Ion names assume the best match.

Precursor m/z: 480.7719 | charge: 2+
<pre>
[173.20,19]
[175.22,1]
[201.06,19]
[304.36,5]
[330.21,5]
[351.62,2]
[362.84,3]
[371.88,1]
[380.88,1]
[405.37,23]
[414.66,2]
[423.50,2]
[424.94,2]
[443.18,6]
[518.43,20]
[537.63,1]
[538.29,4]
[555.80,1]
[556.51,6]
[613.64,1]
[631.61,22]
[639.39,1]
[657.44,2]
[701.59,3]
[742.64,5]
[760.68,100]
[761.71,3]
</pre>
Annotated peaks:
* 173.20 = a2
* 175.22 = y1
* 201.06 = b2
* 304.36 = y2
* 330.21 = b3
* 405.37 = y3
* 443.18 = b4
* 518.43 = y4
* 538.29 = b5-18
* 556.51 = b5
* 631.61 = y5
* 657.44 = b6
* 742.64 = y6-18
* 760.68 = y6
* 761.71 = y6 13C
Leading candidate: TVQ[Deamidated]LLTER
Assignment confidence: very strong
Could also be: -
Modifications: deamidation on Q3
Molecular formula: C41H73N11O15
Calculated mass: 959.5288 Da
Precursor mass error: +0.5 ppm
Backbone bonds with an ion: 6 of 7
Measured neutral mass: 959.529 Da
Stretches of unproven order: T1-V2

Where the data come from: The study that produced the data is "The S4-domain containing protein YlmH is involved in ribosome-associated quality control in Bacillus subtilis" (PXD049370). Biological source: Bacillus subtilis subsp. subtilis str. 168. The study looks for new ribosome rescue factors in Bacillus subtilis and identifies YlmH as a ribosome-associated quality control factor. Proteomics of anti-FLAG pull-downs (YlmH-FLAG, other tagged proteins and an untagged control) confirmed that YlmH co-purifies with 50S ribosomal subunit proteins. Experimental condition: strain: 168; material: cells; medium: LB; extract: anti-FLAG affinity pull-down, in-gel tryptic digest. Proteins were cut into peptides with trypsin. Instrument used: Q Exactive Plus. MS2 resolution: low (0.5 m/z tolerance).